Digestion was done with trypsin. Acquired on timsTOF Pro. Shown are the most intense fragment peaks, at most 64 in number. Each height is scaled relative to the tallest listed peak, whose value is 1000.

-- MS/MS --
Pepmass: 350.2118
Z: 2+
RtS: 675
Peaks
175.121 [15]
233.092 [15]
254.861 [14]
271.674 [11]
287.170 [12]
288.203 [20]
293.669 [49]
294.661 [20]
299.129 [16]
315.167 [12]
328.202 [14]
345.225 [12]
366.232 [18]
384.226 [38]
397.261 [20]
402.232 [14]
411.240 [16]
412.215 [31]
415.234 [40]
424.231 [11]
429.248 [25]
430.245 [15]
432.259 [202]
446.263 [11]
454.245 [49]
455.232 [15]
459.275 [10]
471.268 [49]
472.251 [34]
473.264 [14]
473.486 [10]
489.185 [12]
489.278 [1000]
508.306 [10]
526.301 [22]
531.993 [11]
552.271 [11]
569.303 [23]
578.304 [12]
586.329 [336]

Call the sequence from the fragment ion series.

The precursor appears at m/z 350.2118 with charge 2+; its neutral mass is 698.409 Da.

y ladder as read from the C-terminus, with water plus a proton (19.018) as the base:
y1 175.121: +156.103 = R
y2 288.203: +113.082 = L/I
y3 345.225: +57.022 = G
y4 432.259: +87.034 = S
y5 489.278: +57.019 = G
y6 586.329: +97.051 = P
From the last y ion up to MH+: 113.09 = L/I

LPGSGLR, calculated mass 698.408 Da, is the peptide that was matched. The ladders do not distinguish L from I.

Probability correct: 99%
Annotation: y1 175.121, y2 288.203, y3 345.225, y4 432.259, y5 489.278, y6 586.329, y6²⁺ 293.669, b5 412.215, y3-NH3 328.202, y4-NH3 415.234, y5-H2O 471.268, y5-NH3 472.251, y6-NH3 569.303, a5 384.226, int(GSGL) 315.167